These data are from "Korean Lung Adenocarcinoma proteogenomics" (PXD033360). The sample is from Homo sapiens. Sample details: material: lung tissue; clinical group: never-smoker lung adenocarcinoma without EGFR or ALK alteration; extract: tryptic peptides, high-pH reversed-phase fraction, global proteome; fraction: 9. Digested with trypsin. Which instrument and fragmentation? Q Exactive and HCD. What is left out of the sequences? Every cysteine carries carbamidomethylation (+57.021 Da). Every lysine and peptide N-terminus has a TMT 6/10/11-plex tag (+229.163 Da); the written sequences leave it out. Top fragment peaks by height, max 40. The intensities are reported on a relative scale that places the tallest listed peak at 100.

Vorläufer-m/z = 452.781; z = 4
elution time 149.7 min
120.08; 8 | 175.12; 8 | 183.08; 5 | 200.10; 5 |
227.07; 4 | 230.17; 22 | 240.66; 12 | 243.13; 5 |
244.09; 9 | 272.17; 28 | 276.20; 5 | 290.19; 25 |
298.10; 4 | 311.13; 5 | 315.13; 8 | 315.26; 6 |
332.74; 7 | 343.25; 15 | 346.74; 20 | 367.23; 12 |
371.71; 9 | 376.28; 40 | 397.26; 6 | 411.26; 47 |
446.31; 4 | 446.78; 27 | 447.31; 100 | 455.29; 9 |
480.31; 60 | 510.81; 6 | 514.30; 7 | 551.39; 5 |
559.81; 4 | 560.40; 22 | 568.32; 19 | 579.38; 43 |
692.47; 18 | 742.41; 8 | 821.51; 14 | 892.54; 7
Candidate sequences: {"IHVLEAQDLIAK": "almost certain"}
Mods: only the fixed ones
Elemental formula: C77[13C]8H144N18[15N]2O22
Theoretical neutral mass: 1807.0973 Da
Explained intensity: 81%
Organism: Homo sapiens
Peak assignments: y1 376.28; y2 447.31; y3 560.40; b1 343.25; b2 480.31; b2++ 240.66; b3 579.38; b3++ 290.19; b4 692.47; b4++ 346.74; b5 821.51; b5++ 411.26; b6 892.54; b6++ 446.78; b7++ 510.81; b8++ 568.32; b8-NH3++ 559.81; a1 315.26; a3 551.39; internal AQ 200.10; internal LE 243.13; internal QD 244.09; internal AQD 315.13; intact tag 230.17